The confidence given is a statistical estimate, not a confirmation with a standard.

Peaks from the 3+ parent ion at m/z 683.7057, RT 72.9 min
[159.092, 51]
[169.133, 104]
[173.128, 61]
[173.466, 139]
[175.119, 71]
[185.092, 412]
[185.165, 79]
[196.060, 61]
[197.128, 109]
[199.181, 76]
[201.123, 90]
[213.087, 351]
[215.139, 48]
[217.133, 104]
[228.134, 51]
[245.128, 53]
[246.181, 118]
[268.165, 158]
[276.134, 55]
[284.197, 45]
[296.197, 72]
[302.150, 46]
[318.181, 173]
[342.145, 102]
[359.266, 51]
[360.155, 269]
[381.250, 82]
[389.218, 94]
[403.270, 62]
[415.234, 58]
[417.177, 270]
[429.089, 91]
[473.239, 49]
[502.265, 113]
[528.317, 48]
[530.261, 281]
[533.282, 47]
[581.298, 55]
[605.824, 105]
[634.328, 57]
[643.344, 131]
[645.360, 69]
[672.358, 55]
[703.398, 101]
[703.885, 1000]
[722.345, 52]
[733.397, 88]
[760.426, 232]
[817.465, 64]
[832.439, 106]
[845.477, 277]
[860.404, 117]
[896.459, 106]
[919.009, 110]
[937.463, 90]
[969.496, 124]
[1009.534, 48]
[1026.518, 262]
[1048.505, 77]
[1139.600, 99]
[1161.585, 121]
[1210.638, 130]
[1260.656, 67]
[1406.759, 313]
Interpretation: DPFGLIPVALGHEGTGEIVK (near certain, 99%)
PTMs: none; Molecular formula: C94H149N23O28; Monoisotopic mass: 2048.0942 Da; Mass error: +0.5 ppm; Matched intensity: 73%; Bond coverage: 14 of 19; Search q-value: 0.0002; Neutral mass: 2048.095 Da; Residues the ladder does not order: P7-V8, G14-E17, V19-K20
Annotation:
| m/z | ion |
|---|---|
| 246.181 | y(2) |
| 359.266 | y(3) |
| 703.398 | y(7) |
| 832.439 | y(8) |
| 969.496 | y(9) |
| 1026.518 | y(10) |
| 1139.600 | y(11) |
| 1210.638 | y(12) |
| 605.824 | y(12)++ |
| 1406.759 | y(14) |
| 703.885 | y(14)++ |
| 760.426 | y(15)++ |
| 845.477 | y(17)++ |
| 919.009 | y(18)++ |
| 645.360 | y(19)+++ |
| 213.087 | b(2) |
| 360.155 | b(3) |
| 417.177 | b(4) |
| 530.261 | b(5) |
| 643.344 | b(6) |
| 342.145 | b(3)-H2O |
| 185.092 | a(2) |
| 502.265 | a(5) |
| 169.133 | int. PV-CO |
| 197.128 | int. PV |
| 217.133 | int. PF-CO |
| 245.128 | int. PF |
| 268.165 | int. PVA |
| 284.197 | int. GLI |
| 302.150 | int. PFG |
| 318.181 | int. FGL |
| 381.250 | int. GLIP |
| 415.234 | int. PFGL |
| 528.317 | int. PFGLI |

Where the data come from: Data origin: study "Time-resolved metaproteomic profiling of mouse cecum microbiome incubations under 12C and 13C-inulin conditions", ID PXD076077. Proteolysis was carried out with trypsin. Note that the data were acquired on Orbitrap Fusion with HCD fragmentation.